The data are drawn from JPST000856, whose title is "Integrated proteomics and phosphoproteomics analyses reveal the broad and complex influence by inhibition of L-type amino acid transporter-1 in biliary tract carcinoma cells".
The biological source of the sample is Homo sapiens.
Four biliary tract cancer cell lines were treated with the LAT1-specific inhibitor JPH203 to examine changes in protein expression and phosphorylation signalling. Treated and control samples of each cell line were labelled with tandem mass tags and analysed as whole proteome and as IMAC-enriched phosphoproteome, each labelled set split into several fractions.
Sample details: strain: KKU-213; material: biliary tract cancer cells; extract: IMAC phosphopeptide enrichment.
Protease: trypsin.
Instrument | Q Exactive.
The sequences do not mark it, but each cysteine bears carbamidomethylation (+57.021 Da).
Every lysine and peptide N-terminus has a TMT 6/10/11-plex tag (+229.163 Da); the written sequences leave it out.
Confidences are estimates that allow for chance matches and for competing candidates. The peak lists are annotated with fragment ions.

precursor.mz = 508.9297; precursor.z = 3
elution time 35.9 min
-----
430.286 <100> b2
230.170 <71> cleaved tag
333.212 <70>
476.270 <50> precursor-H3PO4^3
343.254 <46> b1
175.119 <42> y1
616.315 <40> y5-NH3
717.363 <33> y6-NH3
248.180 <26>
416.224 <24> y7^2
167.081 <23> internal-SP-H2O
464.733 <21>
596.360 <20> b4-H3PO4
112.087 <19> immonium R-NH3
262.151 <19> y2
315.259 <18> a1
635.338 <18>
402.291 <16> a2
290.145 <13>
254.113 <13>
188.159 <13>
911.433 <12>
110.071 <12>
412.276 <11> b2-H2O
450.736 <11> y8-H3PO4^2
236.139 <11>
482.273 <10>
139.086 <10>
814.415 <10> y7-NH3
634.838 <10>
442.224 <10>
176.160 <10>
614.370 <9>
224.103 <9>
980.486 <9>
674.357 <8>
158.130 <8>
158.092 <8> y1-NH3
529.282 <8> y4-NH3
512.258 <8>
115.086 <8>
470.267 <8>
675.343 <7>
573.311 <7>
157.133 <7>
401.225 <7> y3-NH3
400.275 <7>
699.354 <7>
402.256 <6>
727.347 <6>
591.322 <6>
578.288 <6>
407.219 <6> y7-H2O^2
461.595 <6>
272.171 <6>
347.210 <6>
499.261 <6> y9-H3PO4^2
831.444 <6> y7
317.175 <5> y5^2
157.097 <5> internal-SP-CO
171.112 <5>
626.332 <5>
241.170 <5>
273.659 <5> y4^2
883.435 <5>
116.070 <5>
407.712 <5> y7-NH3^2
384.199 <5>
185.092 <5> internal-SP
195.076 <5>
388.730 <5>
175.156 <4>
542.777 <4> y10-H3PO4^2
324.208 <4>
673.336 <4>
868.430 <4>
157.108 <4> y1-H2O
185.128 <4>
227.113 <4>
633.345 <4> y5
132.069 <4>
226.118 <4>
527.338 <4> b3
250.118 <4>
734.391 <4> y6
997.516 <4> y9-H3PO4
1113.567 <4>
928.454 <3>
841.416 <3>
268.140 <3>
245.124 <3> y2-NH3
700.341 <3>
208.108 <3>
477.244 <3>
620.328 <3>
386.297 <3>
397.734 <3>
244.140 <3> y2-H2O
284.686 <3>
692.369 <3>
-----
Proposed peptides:
1. LSPS(ph)PTSQRSR - 0.99
Molecular formula: C57[13C]4H107N19[15N]O23P; Calculated monoisotopic mass: 1523.7660 Da; Intensity explained: 56%; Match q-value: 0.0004; From protein: Prelamin-A/C (LMNA, P02545); Location: 389-399; Taxon: Homo sapiens; Precursor neutral mass: 1523.767 Da; Residues whose order the peaks leave open: Q8-R9